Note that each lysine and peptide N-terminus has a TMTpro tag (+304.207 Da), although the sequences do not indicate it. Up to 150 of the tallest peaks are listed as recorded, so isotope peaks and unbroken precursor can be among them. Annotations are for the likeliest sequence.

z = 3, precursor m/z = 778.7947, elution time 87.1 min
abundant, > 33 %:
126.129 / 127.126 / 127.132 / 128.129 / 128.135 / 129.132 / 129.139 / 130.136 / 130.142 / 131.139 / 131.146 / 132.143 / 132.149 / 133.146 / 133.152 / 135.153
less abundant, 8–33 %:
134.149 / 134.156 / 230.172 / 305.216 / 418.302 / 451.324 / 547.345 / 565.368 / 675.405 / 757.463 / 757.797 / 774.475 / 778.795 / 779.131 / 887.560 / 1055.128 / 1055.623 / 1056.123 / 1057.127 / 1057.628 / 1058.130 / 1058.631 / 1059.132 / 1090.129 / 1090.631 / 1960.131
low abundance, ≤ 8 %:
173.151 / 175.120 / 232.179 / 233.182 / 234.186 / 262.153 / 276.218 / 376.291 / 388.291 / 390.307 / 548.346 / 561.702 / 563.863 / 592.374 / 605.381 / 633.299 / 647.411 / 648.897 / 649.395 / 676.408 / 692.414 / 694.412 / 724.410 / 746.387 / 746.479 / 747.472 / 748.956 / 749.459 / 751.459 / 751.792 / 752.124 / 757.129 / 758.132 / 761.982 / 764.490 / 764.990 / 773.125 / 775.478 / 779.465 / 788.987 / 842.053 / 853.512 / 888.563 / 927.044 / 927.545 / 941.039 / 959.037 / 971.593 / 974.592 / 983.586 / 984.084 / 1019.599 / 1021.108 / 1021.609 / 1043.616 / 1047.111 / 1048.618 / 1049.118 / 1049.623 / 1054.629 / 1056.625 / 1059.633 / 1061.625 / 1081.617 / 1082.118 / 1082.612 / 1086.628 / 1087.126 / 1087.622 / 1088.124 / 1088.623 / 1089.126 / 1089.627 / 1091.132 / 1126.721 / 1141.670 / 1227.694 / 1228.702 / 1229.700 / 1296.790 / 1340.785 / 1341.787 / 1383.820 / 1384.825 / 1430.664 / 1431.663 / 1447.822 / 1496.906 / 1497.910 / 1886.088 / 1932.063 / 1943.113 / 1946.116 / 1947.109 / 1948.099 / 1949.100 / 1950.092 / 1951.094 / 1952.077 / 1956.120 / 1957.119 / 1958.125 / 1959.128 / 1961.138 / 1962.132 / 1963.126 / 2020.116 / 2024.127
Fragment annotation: y1 +K (451.324) | y2 +N (565.368) | y3 +E (694.412) | y4 +K (1126.721) | y4++ (563.863) | y7 +SSM(+15.99) (1447.822) | y7++ (724.410) | y11++ (959.037) | b1 +L (418.302) | b2 +E (547.345) | b3 +Q (675.405) | b4 +V (774.475) | b5 +L (887.560) | b6 +S (974.592) | b7 +S (1061.625) | y6-CH4SO (1296.790) | y7-CH4SO (1383.820) | y7-CH4SO++ (692.414) | y8-CH4SO (1496.906) | y11-CH4SO++ (927.044) | b7-H2O (1043.616) | a1 (390.307) | a3 (647.411) | a4 (746.479) | p-CH4SO+++ (757.463) | p-NH3+++ (773.125) | p+++ (778.795) | intact tag (305.216) | tag reporter (126.129) | tag reporter (127.126) | tag reporter (127.132) | tag reporter (128.129) | tag reporter (128.135) | tag reporter (129.132) | tag reporter (129.139) | tag reporter (130.136) | tag reporter (130.142) | tag reporter (131.139) | tag reporter (131.146) | tag reporter (132.143) | tag reporter (132.149) | tag reporter (133.146) | tag reporter (133.152) | tag reporter (134.149) | tag reporter (134.156) | tag reporter (135.153) | b2 isotope (548.346) | b3 isotope (676.408) | p-CH4SO+++ isotope (757.797) | p-CH4SO+++ 2nd isotope (758.132) | b4 isotope (775.478) | p+++ isotope (779.131) | p+++ 2nd isotope (779.465) | b5 isotope (888.563) | y11-CH4SO++ isotope (927.545) | y7-CH4SO isotope (1384.825) | y8-CH4SO isotope (1497.910)
Leading candidate: LEQVLSSM(+15.99)KENK
Confidence in the match: near certain
Also possible: none
PTMs: oxidation on M8
Chemical formula: C83[13C]21H179N19[15N]6O31S
Cleavages seen: 11 of 11
Measured neutral mass: 2333.362 Da

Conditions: Sample from Mus musculus. The proteins had been digested by trypsin. Setup: Orbitrap Exploris 480, HCD.